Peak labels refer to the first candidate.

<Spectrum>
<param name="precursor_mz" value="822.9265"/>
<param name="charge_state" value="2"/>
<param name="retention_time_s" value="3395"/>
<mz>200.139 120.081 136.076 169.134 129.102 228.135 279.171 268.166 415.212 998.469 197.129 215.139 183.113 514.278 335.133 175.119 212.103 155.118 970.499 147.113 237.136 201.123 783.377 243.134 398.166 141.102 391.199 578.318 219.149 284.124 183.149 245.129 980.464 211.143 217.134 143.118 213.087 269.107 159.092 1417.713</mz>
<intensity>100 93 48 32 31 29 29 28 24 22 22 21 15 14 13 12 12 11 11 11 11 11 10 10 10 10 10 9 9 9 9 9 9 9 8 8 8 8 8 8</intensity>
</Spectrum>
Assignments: 147.113 y1 | 415.212 y3 | 514.278 y4 | 970.499 y8 | 1417.713 y12 | 228.135 b2 | 391.199 b3 | 129.102 y1-H2O | 200.139 a2 | 335.133 YGN internal | 136.076 Y immonium
Top hit: NIYGNIEDLVVHMK - 90%
Mods: none | Precursor error: +2.6 ppm | Intensity explained: 39% | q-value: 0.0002 | Protein's organism: Mus musculus | Observed mass: 1643.838 Da | Order not fixed by the main ion series: N1-I2, G4-I6, E7-V10, H12-M13

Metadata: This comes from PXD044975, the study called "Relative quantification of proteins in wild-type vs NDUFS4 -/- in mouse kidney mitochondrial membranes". The sample originates from Mus musculus. Recorded for this sample: material: kidney mitochondrial membranes; genotype: wild type; health: healthy; time: age 4-5 weeks. Cleavage enzyme: trypsin. The mass spectrometer used was Q Exactive HF, with HCD as the fragmentation method.